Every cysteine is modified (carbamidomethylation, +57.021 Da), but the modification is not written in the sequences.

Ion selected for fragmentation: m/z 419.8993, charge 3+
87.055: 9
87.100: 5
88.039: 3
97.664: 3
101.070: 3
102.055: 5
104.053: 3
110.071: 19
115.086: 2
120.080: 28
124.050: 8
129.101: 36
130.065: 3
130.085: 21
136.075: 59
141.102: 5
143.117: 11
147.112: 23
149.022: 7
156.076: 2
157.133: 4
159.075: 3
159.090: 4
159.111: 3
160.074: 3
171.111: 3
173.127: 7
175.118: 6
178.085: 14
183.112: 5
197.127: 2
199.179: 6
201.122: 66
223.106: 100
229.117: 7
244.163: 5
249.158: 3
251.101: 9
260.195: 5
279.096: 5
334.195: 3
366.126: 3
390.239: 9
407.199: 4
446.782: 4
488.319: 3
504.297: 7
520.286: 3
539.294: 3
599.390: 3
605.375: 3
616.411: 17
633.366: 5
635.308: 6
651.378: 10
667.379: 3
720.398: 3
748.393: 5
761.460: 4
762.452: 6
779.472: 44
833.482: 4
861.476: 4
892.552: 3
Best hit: SYDIYSRLLK, firm
PTMs: none
Molecular formula: C58H92N14O17
Explained intensity: 65%
Precursor neutral mass: 1256.676 Da
Order not fixed by the main ion series: S1-Y2, S6-L8
Fragment ions: immonium D = 88.039, y1-H2O = 129.101, y1-NH3 = 130.085, immonium Y = 136.075, y1 = 147.112, int. DI-CO = 201.122, a2 = 223.106, int. DI = 229.117, b2 = 251.101, y2 = 260.195, int. YD = 279.096, b3 = 366.126, y6(2+) = 390.239, int. YSR = 407.199, y7(2+) = 446.782, y8(2+) = 504.297, int. IYSR = 520.286, y5-NH3 = 599.390, y5 = 616.411, y6-H2O = 761.460, y6-NH3 = 762.452, y6 = 779.472, y7 = 892.552

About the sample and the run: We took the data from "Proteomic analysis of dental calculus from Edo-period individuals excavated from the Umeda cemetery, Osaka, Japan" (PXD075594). Sample details: organism: Homo sapiens; material: dental calculus (archaeological). Enzyme: trypsin. Fragmentation was carried out by HCD, with Q Exactive Plus as the instrument.